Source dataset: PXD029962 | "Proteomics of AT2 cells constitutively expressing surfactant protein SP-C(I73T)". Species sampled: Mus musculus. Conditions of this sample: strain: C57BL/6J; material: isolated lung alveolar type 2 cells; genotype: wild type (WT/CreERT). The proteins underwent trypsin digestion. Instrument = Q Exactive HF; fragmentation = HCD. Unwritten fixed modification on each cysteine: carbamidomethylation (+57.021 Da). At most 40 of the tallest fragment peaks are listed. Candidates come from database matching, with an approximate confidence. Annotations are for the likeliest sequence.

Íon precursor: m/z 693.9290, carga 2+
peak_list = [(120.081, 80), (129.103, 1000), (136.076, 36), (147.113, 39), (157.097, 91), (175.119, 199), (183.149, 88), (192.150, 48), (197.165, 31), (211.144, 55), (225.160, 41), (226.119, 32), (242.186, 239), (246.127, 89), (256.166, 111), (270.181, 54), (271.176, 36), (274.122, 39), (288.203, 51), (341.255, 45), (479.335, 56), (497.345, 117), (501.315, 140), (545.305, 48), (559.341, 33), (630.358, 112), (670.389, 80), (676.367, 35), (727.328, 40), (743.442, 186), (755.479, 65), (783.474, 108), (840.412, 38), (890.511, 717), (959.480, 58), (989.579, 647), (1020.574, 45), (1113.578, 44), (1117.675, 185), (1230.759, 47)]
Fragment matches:
120.081,imm F
129.103,a2
157.097,b2
175.119,y1
242.186,a3
270.181,b3
271.176,y2-NH3
288.203,y2
341.255,int(VLK)
479.335,b5-H2O
497.345,b5
501.315,y4
559.341,y9++
630.358,y5
743.442,y6
890.511,y7
989.579,y8
1117.675,y9
1230.759,y10
Likeliest peptide: GVLKVFLENVIR
ID confidence: 99%
Modified residues: none | Elemental formula: C65H111N17O16 | Monoisotopic mass: 1385.8395 Da | Intensity explained: 77% | Cleavages seen: 9 of 11 | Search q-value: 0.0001 | Observed mass: 1385.843 Da